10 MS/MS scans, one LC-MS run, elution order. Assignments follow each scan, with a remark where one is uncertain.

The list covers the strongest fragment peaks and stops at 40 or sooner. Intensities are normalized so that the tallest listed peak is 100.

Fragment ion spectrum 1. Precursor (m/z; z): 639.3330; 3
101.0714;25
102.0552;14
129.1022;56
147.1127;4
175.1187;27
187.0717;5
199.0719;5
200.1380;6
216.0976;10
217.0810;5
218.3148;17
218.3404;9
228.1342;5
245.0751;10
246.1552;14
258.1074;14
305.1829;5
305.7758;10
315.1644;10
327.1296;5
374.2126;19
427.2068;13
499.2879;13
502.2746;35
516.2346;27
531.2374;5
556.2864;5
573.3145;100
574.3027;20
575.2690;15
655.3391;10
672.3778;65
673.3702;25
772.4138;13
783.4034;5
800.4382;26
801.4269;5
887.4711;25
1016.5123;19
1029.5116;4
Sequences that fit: {"AKDALSSVQESQVAQQAR": "very strong"}
PTMs: none | Theoretical neutral mass: 1914.9759 Da | Bonds covered: 13 of 17 | Source protein: Apolipoprotein C-III (APOC3, P02656) | Measured neutral mass: 1914.977 Da | Specificity: one end was not made by the enzyme | Residues whose order the peaks leave open: A1-K2, A4-L5, S6-V8
Annotated peaks: 101.0714 (Q immonium); 102.0552 (E immonium); 175.1187 (y1); 187.0717 (internal DA); 199.0719 (internal ES-H2O); 200.1380 (b2); 216.0976 (internal SQ); 217.0810 (internal ES); 228.1342 (internal VQ); 246.1552 (y2); 258.1074 (internal QE); 315.1644 (b3); 374.2126 (y3); 499.2879 (b5); 502.2746 (y4); 556.2864 (y5-NH3); 573.3145 (y5); 655.3391 (b7-H2O); 672.3778 (y6); 772.4138 (b8); 783.4034 (y7-NH3); 800.4382 (y7); 801.4269 (y15^2+); 887.4711 (y8); 1016.5123 (y9); 1029.5116 (b10)

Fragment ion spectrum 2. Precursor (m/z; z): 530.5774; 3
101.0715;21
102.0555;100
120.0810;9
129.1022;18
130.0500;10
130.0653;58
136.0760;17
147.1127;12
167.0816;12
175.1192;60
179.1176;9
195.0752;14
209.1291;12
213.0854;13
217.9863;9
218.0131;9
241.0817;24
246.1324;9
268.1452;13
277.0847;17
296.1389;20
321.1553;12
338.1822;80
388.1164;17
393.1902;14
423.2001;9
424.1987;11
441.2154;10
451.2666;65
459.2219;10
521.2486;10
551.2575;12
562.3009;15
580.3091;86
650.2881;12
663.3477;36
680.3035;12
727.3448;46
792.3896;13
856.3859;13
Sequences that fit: {"K(hex)WQEEM(ox)ELYR": "strong"}
PTMs: a hexose on K1 and oxidation on M6 | Theoretical neutral mass: 1588.7079 Da | Bonds covered: 7 of 9 | Source protein: Apolipoprotein A-I (APOA1, P02647) | Measured neutral mass: 1588.710 Da | Residues whose order the peaks leave open: W2-E4
Annotated peaks: 101.0715 (Q immonium); 102.0555 (E immonium); 136.0760 (Y immonium); 175.1192 (y1); 277.0847 (internal EM(ox)); 321.1553 (y2-NH3); 338.1822 (y2); 451.2666 (y3); 459.2219 (b2-H2O); 562.3009 (y4-H2O); 580.3091 (y4); 650.2881 (y9^2+); 663.3477 (y5-CH4SO); 727.3448 (y5); 792.3896 (y6-CH4SO); 856.3859 (y6)

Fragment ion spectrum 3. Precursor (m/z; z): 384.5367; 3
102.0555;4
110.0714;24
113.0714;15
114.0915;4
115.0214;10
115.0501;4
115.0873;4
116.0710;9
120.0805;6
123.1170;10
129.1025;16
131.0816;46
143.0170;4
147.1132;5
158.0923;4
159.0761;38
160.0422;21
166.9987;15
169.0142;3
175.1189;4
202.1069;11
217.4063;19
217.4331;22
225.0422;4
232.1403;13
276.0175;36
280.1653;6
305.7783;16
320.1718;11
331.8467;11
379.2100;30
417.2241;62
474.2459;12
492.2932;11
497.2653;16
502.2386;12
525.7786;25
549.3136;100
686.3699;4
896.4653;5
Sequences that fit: {"TGPN(-nh3)LHGLFGR": "moderate"}
Measured neutral mass: 1150.588 Da
Annotated peaks: 110.0714 (H immonium); 120.0805 (F immonium); 131.0816 (a2); 158.0923 (y1-NH3); 159.0761 (b2); 175.1189 (y1); 232.1403 (y2); 331.8467 (y9^3+); 379.2100 (y3); 492.2932 (y4); 497.2653 (y9^2+); 502.2386 (internal PN(-nh3)LHG); 525.7786 (y10^2+); 549.3136 (y5); 686.3699 (y6); 896.4653 (y8)

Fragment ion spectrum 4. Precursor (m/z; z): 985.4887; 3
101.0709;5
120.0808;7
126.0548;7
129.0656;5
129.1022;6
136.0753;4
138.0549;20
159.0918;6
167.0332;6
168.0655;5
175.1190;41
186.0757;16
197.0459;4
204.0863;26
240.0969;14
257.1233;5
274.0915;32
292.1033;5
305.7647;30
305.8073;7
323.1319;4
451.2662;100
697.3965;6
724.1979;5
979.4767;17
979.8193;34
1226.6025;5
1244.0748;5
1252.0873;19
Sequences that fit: {"QQTEWQSGQRWELALGRFWDYLR as its M+1 isotope": "weak"}
Measured neutral mass: 2953.444 Da (M+1 peak)
Annotated peaks: 101.0709 (a1); 120.0808 (F immonium); 136.0753 (Y immonium); 159.0918 (W immonium); 175.1190 (y1); 240.0969 (b2-NH3); 257.1233 (b2); 451.2662 (y3); 979.4767 (parent-NH3^3+); 979.8193 (parent-NH3^3+ iso1); 1252.0873 (b20^2+)

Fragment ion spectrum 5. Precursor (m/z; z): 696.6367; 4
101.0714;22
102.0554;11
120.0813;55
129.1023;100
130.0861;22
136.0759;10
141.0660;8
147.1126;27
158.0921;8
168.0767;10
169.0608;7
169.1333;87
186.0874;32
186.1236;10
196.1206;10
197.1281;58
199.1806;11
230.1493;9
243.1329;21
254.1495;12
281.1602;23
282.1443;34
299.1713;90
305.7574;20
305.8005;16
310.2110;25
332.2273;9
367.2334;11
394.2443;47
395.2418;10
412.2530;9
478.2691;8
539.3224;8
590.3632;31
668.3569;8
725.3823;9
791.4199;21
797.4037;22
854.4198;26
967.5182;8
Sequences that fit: {"QGLLPVLESFK(cam)VSFLSALEEYTKK": "very weak", "QGLLPVLESFKVSFLSALEE(cam)YTKK": "very weak", "QGLLPVLESFKVSFLSALEEYTK(cam)K": "very weak"}
These differ only in where the modification sits.
Measured neutral mass: 2782.518 Da
Annotated peaks, assuming the first: 101.0714 (a1); 102.0554 (E immonium); 120.0813 (F immonium); 129.1023 (y1-H2O); 130.0861 (y1-NH3); 136.0759 (Y immonium); 147.1126 (y1); 158.0921 (a2); 168.0767 (b2-H2O); 169.0608 (b2-NH3); 169.1333 (internal PV-CO); 186.0874 (b2); 197.1281 (internal PV); 230.1493 (internal TK); 243.1329 (internal LE); 281.1602 (b3-H2O); 282.1443 (b3-NH3); 299.1713 (b3); 310.2110 (internal LPV); 394.2443 (b4-H2O); 412.2530 (b4); 539.3224 (y4); 590.3632 (b6-H2O); 668.3569 (y5); 797.4037 (y6); 967.5182 (y16^2+)

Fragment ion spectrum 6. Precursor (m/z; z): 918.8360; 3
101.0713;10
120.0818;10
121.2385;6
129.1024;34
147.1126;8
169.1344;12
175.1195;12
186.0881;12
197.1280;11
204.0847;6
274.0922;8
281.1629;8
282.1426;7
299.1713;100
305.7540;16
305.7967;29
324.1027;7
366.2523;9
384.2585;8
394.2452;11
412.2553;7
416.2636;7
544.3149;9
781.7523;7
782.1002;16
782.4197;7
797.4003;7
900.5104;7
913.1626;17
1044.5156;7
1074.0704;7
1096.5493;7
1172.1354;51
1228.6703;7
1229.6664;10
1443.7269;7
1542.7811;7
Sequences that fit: {"QGLLPVLESFKVSFLS(fo)ALEEYTKK": "very weak"}
Measured neutral mass: 2753.486 Da
Annotated peaks: 101.0713 (a1); 120.0818 (F immonium); 129.1024 (y1-H2O); 147.1126 (y1); 169.1344 (internal PV-CO); 186.0881 (b2); 197.1280 (internal PV); 281.1629 (b3-H2O); 282.1426 (b3-NH3); 299.1713 (b3); 384.2585 (a4); 394.2452 (b4-H2O); 412.2553 (b4); 797.4003 (y6); 913.1626 (parent-NH3^3+); 1074.0704 (y18^2+); 1096.5493 (y9); 1172.1354 (y20^2+); 1228.6703 (y21^2+); 1443.7269 (y12); 1542.7811 (y13)

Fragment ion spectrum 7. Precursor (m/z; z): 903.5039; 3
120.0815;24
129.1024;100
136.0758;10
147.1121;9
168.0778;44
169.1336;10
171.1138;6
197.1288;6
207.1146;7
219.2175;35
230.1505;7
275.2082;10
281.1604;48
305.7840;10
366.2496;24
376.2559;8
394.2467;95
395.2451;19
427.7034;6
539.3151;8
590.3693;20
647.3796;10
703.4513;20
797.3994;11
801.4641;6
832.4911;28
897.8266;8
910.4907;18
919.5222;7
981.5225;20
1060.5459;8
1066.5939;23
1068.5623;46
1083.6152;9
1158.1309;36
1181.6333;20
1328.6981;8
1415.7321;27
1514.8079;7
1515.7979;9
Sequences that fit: no confident match
Measured neutral mass: 2707.490 Da

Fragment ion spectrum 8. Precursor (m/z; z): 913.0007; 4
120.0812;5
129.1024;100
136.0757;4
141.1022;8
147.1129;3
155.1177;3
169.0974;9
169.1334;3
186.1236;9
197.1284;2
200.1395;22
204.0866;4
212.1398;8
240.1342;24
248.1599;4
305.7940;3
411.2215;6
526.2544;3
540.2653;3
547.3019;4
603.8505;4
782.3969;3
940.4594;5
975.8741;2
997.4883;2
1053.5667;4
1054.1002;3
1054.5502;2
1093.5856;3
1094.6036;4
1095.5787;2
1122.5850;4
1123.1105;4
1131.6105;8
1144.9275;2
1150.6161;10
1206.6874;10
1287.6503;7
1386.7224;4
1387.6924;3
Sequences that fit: {"AKPALEDLRQGLLPVLESFK(cam)VSFLSALEEYTK": "very weak", "AKPALEDLRQGLLPVLE(cam)SFKVSFLSALEEYTK": "very weak"}
These differ only in where the modification sits.
Measured neutral mass: 3647.974 Da
Annotated peaks, assuming the first: 120.0812 (F immonium); 129.1024 (y1-H2O); 136.0757 (Y immonium); 147.1129 (y1); 200.1395 (b2); 248.1599 (y2); 411.2215 (y3); 526.2544 (internal PALED); 540.2653 (y4); 782.3969 (y6); 940.4594 (y8); 1053.5667 (y9); 1094.6036 (y28^3+); 1122.5850 (y19^2+); 1150.6161 (y30^3+); 1287.6503 (y11); 1386.7224 (y12)

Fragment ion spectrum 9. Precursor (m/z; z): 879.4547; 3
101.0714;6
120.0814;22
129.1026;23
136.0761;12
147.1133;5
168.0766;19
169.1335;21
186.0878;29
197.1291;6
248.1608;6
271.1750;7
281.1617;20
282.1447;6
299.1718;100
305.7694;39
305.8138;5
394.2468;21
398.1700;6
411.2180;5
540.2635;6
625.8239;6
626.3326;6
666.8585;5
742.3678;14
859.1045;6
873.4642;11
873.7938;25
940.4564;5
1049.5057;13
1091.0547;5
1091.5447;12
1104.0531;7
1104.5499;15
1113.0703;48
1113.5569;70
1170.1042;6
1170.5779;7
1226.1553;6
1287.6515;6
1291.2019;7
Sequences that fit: {"QGLLPVLESFKVSFLSALEEYTK, carrying a calcium ion in place of two protons (+37.947 Da) at an undetermined site": "weak"}
Measured neutral mass: 2635.342 Da
Annotated peaks: 101.0714 (a1); 120.0814 (F immonium); 129.1026 (y1-H2O); 136.0761 (Y immonium); 147.1133 (y1); 168.0766 (b2-H2O); 169.1335 (internal PV-CO); 186.0878 (b2); 197.1291 (internal PV); 248.1608 (y2); 271.1750 (a3); 281.1617 (b3-H2O); 282.1447 (b3-NH3); 299.1718 (b3); 394.2468 (b4-H2O); 411.2180 (y3); 540.2635 (y4); 625.8239 (b11^2+); 666.8585 (b12-NH3^2+); 873.4642 (parent-H2O^3+); 873.7938 (parent-NH3^3+); 940.4564 (y8); 1104.0531 (y19-H2O^2+); 1104.5499 (b10-H2O); 1113.0703 (y19^2+); 1113.5569 (b20^2+); 1226.1553 (y21^2+); 1287.6515 (y11)

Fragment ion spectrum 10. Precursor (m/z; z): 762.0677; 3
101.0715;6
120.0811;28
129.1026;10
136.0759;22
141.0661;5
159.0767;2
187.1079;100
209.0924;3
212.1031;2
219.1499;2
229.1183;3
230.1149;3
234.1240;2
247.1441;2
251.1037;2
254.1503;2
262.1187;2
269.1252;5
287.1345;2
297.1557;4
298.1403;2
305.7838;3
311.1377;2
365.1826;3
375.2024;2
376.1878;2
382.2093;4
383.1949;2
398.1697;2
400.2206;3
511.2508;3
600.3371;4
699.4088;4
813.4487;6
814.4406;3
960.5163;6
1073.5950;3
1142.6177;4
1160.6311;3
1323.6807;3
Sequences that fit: {"KAGTELVNFLSYFVELGTQPA": "strong"}
PTMs: none | Theoretical neutral mass: 2283.1787 Da | Bonds covered: 9 of 20 | Source protein: Apolipoprotein A-II (APOA2, P02652) | Measured neutral mass: 2283.181 Da | Specificity: one end was not made by the enzyme | Residues whose order the peaks leave open: K1-L6, V14-Q19, P20-A21
Annotated peaks: 101.0715 (Q immonium); 120.0811 (b3-H2O^2+); 136.0759 (Y immonium); 141.0661 (internal GT-H2O); 159.0767 (internal GT); 187.1079 (y2); 212.1031 (internal TQ-H2O); 219.1499 (internal FV-CO); 229.1183 (internal VE); 230.1149 (internal TQ); 234.1240 (internal NF-CO); 247.1441 (internal FV); 251.1037 (internal SY); 262.1187 (internal NF); 269.1252 (internal GTQ-H2O); 287.1345 (internal GTQ); 297.1557 (y3-H2O); 298.1403 (y3-NH3); 311.1377 (internal YF); 375.2024 (internal NFL); 376.1878 (internal FVE); 398.1697 (internal SYF); 400.2206 (internal LGTQ); 600.3371 (b6); 699.4088 (b7); 813.4487 (b8); 814.4406 (y8); 960.5163 (b9); 1073.5950 (b10); 1142.6177 (b11-H2O); 1160.6311 (b11); 1323.6807 (b12)

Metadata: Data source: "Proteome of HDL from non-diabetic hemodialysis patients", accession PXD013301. The sample under study is from Homo sapiens. The study characterises the protein composition of HDL particles isolated from plasma of non-diabetic hemodialysis patients and compares it with HDL from healthy potential kidney donors. Label-free quantification identifies HDL proteins that are more or less abundant in hemodialysis patients. Recorded for this sample: material: HDL from plasma; clinical group: hemodialysis, non-diabetic. Digestion: trypsin. Note that the instrument was Q Exactive.